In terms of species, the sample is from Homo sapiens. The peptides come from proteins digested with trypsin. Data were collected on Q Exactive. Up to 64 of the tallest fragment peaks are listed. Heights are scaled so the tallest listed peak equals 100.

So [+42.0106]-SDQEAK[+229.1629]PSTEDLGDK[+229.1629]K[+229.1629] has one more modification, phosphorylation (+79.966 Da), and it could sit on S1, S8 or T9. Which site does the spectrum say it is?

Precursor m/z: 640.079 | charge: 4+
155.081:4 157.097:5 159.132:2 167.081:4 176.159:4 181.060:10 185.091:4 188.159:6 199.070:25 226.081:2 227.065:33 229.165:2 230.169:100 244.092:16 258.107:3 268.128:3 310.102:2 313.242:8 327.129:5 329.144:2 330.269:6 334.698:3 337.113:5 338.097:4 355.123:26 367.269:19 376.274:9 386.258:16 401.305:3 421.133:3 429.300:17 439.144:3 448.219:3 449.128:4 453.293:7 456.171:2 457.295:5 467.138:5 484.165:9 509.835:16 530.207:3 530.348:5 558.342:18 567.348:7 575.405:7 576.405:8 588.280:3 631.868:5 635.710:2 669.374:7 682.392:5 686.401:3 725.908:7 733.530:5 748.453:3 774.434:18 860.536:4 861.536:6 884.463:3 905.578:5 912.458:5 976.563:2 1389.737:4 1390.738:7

The ions y11^3+ at 635.710, y9^2+ at 725.908 and y10^2+ at 774.434 fit S1 and not S8. Looking at y8^2+ at 682.392, y9^2+ at 725.908 and y10^2+ at 774.434, the match is with S1, not with T9. The site is S1: [+42.0106]-S[+79.9663]DQEAK[+229.1629]PSTEDLGDK[+229.1629]K[+229.1629].

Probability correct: 99%
Fragment matches: 376.274 y1, 733.530 y2, 367.269 y2^2+, 905.578 y4, 453.293 y4^2+, 509.835 y5^2+, 567.348 y6^2+, 631.868 y7^2+, 682.392 y8^2+, 725.908 y9^2+, 774.434 y10^2+, 635.710 y11^3+, 558.342 y6-H2O^2+, 227.065 b2-H3PO4, 355.123 b3-H3PO4, 484.165 b4-H3PO4, 912.458 b6-H3PO4, 329.144 internal QEA, 530.207 internal PSTED, 686.401 internal QEAK[+229.1629], 230.169 cleaved tag